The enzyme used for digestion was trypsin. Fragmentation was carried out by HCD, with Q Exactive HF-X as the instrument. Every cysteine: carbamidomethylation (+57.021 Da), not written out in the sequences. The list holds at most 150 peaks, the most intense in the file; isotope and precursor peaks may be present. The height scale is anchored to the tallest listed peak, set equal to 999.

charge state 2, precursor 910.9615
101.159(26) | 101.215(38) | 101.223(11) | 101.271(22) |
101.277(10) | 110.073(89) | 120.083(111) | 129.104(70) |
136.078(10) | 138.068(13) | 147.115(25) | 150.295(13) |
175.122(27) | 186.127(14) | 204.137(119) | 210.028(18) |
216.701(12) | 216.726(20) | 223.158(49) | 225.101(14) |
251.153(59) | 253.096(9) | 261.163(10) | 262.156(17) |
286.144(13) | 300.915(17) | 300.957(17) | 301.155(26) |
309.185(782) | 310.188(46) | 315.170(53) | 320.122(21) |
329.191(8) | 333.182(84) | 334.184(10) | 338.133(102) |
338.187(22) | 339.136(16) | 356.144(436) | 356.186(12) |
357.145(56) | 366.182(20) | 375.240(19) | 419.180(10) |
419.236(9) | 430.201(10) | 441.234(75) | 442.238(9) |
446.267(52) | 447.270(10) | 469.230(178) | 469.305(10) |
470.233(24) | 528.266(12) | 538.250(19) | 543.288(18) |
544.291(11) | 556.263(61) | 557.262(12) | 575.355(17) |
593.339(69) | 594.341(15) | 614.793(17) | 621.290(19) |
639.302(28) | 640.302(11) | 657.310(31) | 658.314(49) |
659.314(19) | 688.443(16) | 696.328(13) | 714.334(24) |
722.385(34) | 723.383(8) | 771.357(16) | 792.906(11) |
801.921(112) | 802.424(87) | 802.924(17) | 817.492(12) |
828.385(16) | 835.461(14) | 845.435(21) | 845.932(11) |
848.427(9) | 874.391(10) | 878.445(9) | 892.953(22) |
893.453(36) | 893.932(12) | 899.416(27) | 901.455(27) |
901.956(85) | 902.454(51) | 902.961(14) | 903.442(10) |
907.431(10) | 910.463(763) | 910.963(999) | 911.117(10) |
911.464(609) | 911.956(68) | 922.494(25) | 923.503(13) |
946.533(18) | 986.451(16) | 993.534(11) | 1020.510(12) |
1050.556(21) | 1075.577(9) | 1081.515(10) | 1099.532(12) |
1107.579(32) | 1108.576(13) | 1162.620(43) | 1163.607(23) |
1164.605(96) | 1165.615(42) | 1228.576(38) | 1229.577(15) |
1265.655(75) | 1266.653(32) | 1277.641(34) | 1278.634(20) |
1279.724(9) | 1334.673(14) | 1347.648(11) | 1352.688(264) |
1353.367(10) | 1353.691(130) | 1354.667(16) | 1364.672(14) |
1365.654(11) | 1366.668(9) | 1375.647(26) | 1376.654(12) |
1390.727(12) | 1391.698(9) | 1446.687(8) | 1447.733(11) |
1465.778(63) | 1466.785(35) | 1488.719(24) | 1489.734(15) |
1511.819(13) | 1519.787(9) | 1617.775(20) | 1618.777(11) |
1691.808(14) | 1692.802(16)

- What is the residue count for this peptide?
  Its length is 18 residues.

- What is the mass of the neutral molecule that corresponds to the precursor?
  1819.908 Da. Working: subtract the proton mass 1.00728 from the m/z, then multiply by 2.

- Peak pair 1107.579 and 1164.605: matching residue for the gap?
  With a residue mass of 57.021, glycine (G) matches the gap of 57.026.

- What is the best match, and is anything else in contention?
    MSHISTGGGASLEFIEGK, 99%

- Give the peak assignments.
  - immonium H, 110.073
- immonium F, 120.083
- y1-H2O, 129.104
- y1, 147.115
- y2, 204.137
- internal-HI-CO, 223.158
- internal-SH, 225.101
- internal-HI, 251.153
- internal-FI, 261.163
- y3-H2O, 315.170
- y3, 333.182
- y3 13C, 334.184
- b3-H2O, 338.133
- internal-SHI, 338.187
- b3-H2O 13C, 339.136
- b3, 356.144
- b3 13C, 357.145
- a4, 441.234
- a4 13C, 442.238
- y4, 446.267
- y4 13C, 447.270
- b4, 469.230
- b4 13C, 470.233
- a5, 528.266
- b5-H2O, 538.250
- b5, 556.263
- b5 13C, 557.262
- y5, 593.339
- y5 13C, 594.341
- b13^2, 614.793
- b6-H2O, 639.302
- b6-H2O 13C, 640.302
- b6, 657.310
- b7-H2O, 696.328
- b7, 714.334
- y6, 722.385
- y6 13C, 723.383
- b8, 771.357
- y16-H2O^2, 792.906
- y16^2, 801.921
- y16^2 13C, 802.424
- y16^2 13C2, 802.924
- b9, 828.385
- y7, 835.461
- y17^2, 845.435
- y17^2 13C, 845.932
- b10, 899.416
- precursor-H2O^2, 901.956
- precursor-H2O^2 13C, 902.454
- precursor-H2O^2 13C2, 902.961
- precursor^2, 910.963
- precursor^2 13C, 911.464
- y8, 922.494
- y8 13C, 923.503
- b11, 986.451
- y9, 993.534
- y10, 1050.556
- b12-H2O, 1081.515
- b12, 1099.532
- y11, 1107.579
- y11 13C, 1108.576
- y12, 1164.605
- y12 13C, 1165.615
- b13, 1228.576
- b13 13C, 1229.577
- y13, 1265.655
- y13 13C, 1266.653
- y14-H2O, 1334.673
- a14, 1347.648
- y14, 1352.688
- y14 13C, 1353.691
- b14, 1375.647
- b14 13C, 1376.654
- y15, 1465.778
- y15 13C, 1466.785
- b15, 1488.719
- b15 13C, 1489.734
- b16, 1617.775
- b16 13C, 1618.777
Probably mixed in: KGDELDSEEELTVLSR/2 at m/z 910.46, with y1 175.122, b2 186.127, y2 262.156, b3 301.155, y3 375.240, b4 430.201, b5 543.288, y5 575.355, b6 658.314, y6 688.443, y7 817.492, b8 874.391, y8 946.533, y9 1075.577, y11 1277.641, y12 1390.727